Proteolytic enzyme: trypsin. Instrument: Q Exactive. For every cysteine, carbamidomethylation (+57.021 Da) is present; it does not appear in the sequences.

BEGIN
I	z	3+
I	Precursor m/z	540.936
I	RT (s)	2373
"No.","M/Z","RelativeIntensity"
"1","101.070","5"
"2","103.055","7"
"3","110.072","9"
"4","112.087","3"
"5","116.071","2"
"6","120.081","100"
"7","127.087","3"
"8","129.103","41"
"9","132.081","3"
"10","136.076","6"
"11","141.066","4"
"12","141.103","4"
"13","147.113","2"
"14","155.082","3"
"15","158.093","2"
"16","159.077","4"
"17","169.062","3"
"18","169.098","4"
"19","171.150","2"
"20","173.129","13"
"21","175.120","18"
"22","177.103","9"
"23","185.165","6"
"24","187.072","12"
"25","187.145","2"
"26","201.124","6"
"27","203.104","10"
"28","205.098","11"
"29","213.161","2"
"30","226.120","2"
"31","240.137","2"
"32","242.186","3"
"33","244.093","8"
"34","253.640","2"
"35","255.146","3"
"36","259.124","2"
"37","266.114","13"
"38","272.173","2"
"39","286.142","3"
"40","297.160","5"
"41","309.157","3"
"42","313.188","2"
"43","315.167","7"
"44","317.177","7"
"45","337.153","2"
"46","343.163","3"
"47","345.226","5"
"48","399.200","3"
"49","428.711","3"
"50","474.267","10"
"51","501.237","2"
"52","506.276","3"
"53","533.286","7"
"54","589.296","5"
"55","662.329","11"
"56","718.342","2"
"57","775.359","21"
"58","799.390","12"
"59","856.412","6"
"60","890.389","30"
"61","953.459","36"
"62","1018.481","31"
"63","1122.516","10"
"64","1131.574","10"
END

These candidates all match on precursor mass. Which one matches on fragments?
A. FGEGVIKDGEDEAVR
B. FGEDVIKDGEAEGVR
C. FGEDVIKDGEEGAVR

A: FGEGVIKDGEDEAVR. The b and y ions that match come to 10 for A, 2 for B and 3 for C.

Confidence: 0.99
Fragment matches: 112.087 is immonium R-NH3, 120.081 is immonium F, 158.093 is y(1)-NH3, 175.120 is y(1), 177.103 is a(2), 185.165 is int VI-CO, 205.098 is b(2), 213.161 is int VI, 242.186 is int IK, 244.093 is int GEG, 286.142 is y(5)-H2O++, 343.163 is int GEGV, 345.226 is y(3), 474.267 is y(4), 501.237 is y(9)-NH3++, 589.296 is y(5), 718.342 is y(6), 775.359 is y(7), 890.389 is y(8), 1018.481 is y(9), 1131.574 is y(10)
Looks chimeric with: EGPAQWPGHENFPR [z=3] - 187.072 is b(2), 272.173 is y(2), 533.286 is y(4), 662.329 is y(5), 799.390 is y(6), 856.412 is y(7), 953.459 is y(8)